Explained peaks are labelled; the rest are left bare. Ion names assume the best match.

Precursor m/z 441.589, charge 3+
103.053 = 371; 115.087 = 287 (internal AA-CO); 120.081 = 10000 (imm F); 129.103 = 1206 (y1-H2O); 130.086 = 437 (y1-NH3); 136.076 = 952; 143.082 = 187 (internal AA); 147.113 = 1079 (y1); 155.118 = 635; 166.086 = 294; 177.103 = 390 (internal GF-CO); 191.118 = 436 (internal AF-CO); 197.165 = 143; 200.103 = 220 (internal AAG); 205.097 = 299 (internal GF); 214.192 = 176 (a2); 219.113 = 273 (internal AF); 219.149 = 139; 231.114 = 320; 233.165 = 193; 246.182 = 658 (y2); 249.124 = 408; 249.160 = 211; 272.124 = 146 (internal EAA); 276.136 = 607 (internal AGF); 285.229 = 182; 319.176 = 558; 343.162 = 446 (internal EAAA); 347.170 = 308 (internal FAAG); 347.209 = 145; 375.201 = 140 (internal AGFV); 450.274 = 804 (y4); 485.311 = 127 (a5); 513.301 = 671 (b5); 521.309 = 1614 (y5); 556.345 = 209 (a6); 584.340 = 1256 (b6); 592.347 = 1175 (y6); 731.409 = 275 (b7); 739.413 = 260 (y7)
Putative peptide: KIEAAAFAAGFVK
Reliability: very strong
PTMs: none; Calculated monoisotopic mass: 1321.7394 Da; Backbone bonds with an ion: 7 of 12; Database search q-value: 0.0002; Source protein: Modulator of DNA gyrase (TPE_2008, S5ZPD5); Protein positions: 82-94; Neutral mass: 1321.745 Da; Residues the ladder does not order: K1-A5, G10-F11

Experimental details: Sample details: organism: Treponema pedis; material: cell pellet. Enzyme: trypsin. Instrument = Q Exactive.